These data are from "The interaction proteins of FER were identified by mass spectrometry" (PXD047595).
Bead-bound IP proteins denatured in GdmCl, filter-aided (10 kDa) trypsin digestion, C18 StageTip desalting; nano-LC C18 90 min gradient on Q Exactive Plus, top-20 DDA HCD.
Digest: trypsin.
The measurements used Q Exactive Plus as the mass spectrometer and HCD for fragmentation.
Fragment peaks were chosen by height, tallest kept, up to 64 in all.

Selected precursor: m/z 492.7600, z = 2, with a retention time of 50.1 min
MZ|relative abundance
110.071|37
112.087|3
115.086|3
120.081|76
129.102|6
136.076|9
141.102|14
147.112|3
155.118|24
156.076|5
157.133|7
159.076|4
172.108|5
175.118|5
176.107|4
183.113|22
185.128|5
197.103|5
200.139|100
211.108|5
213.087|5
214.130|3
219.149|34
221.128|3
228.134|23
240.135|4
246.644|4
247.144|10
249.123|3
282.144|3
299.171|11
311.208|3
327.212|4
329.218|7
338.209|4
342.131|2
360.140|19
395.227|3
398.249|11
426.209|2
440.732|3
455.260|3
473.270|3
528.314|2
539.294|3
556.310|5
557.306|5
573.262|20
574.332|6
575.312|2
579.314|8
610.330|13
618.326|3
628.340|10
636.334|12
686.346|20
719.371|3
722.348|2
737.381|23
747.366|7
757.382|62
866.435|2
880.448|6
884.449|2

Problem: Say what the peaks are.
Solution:
m/z 112.087: imm R-NH3
m/z 200.139: a2
m/z 211.108: b2-NH3
m/z 228.134: b2
m/z 282.144: b3-NH3
m/z 299.171: b3
m/z 327.212: int IGR
m/z 342.131: y3-H2O
m/z 360.140: y3
m/z 395.227: b4-NH3
m/z 398.249: int AIGR
m/z 426.209: int GRPD
m/z 573.262: y5
m/z 686.346: y6
m/z 757.382: y7

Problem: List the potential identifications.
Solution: NIAIGRPDE
Estimated probability: 95%
Other contenders: none found

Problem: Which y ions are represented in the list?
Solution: y3, y5, y6 and y7.

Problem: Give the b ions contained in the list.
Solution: b2 and b3.

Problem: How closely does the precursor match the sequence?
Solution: Error in ppm: +1.9 (calculated m/z 492.7591).

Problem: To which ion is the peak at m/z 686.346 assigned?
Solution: m/z 686.346 is y6: the last 6 residues (IGRPDE), charge 1+.